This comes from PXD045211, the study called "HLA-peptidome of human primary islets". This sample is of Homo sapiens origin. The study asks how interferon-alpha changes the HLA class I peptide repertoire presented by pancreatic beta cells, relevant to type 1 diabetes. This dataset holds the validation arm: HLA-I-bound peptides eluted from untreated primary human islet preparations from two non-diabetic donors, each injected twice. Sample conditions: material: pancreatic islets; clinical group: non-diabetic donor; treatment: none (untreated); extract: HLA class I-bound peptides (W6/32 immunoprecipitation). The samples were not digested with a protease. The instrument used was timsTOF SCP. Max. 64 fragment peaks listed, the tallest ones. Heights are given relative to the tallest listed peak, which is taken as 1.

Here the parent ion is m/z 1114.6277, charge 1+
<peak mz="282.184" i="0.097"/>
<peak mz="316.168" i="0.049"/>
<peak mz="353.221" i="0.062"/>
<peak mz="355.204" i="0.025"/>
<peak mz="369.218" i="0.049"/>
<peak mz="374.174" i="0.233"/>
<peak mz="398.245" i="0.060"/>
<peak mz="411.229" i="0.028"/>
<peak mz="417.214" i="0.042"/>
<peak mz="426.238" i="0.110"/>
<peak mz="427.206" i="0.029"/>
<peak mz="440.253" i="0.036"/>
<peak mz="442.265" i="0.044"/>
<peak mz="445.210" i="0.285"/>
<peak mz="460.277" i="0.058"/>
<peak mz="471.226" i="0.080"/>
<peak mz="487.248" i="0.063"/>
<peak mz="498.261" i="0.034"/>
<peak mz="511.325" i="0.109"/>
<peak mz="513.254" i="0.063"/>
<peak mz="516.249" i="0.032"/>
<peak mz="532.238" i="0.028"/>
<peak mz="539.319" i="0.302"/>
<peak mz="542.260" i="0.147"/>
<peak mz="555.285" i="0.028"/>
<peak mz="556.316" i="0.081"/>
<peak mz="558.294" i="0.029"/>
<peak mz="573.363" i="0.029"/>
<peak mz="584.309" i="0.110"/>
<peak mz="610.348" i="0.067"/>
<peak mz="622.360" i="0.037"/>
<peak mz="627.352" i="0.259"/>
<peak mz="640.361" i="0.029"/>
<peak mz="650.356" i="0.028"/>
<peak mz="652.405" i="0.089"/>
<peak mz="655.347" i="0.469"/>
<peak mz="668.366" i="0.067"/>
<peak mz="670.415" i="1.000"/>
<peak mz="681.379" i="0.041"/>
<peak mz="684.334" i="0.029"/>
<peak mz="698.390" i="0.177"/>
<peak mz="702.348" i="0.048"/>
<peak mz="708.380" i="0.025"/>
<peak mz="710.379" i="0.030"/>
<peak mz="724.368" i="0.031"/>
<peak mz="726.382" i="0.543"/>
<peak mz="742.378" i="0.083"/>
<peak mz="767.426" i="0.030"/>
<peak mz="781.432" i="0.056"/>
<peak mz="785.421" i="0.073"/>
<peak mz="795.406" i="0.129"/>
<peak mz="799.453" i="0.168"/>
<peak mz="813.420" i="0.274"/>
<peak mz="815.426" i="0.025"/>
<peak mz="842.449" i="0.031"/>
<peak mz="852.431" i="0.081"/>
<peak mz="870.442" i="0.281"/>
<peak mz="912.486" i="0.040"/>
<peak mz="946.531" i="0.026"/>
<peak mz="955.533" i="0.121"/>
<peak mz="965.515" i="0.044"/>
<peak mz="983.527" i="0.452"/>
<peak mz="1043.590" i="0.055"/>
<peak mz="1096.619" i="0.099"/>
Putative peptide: APFEPLASGIL
Probability correct: 99%
Calculated monoisotopic mass: 1113.6070 Da
Intensity explained: 82%
Backbone bonds with an ion: 10 of 10
From protein: Metalloproteinase inhibitor 1 (TIMP1, P01033)
Position in protein: 2-12
Measured neutral mass: 1113.620 Da
Residues whose order the peaks leave open: none
Fragment annotation:
mz,ion
282.184,PLA internal
316.168,b3
369.218,PLAS internal
374.174,PFE internal
411.229,EPLA internal
417.214,a4
426.238,PLASG internal
442.265,y5-H2O
445.210,b4
460.277,y5
471.226,PFEP internal
539.319,PLASGI internal
542.260,b5
573.363,y6
584.309,PFEPL internal
627.352,a6
652.405,y7-H2O
655.347,b6
670.415,y7
698.390,a7
708.380,b7-H2O
726.382,b7
785.421,a8
795.406,b8-H2O
799.453,y8
813.420,b8
842.449,a9
852.431,b9-H2O
870.442,b9
946.531,y9
955.533,a10
965.515,b10-H2O
983.527,b10
1043.590,y10
1096.619,precursor-H2O